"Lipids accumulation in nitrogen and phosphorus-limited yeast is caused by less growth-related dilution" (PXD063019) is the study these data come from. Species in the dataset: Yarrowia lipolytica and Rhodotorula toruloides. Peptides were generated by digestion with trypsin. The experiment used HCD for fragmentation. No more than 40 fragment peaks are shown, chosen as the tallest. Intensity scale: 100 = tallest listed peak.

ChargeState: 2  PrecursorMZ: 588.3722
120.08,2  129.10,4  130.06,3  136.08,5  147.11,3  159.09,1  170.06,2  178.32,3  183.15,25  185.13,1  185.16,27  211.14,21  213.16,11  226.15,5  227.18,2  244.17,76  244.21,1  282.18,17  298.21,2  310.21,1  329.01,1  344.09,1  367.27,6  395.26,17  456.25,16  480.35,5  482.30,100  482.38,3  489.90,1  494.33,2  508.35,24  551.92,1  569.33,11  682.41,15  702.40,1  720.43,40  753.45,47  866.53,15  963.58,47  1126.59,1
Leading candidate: LVPLAILPDPK
Assignment confidence: 99%
Also possible: none
PTMs: none
Formula: C57H98N12O14
Calculated monoisotopic mass: 1174.7325 Da
Bond coverage: 8 of 10
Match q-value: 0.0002
Neutral mass: 1174.730 Da
Order not fixed by the main ion series: L1-V2, P8-D9
Assigned peaks: 147.11 (y1+), 244.17 (y2+), 456.25 (y4+), 569.33 (y5+), 682.41 (y6+), 753.45 (y7+), 866.53 (y8+), 963.58 (y9+), 482.30 (y9++), 213.16 (b2+), 310.21 (b3+), 494.33 (b5+), 129.10 (y1-H2O+), 226.15 (y2-H2O+), 185.16 (a2+), 183.15 (internal-PL-CO), 185.13 (internal-LA), 211.14 (internal-PL), 227.18 (internal-IL), 282.18 (internal-PLA), 298.21 (internal-LAI), 395.26 (internal-PLAI), 508.35 (internal-PLAIL)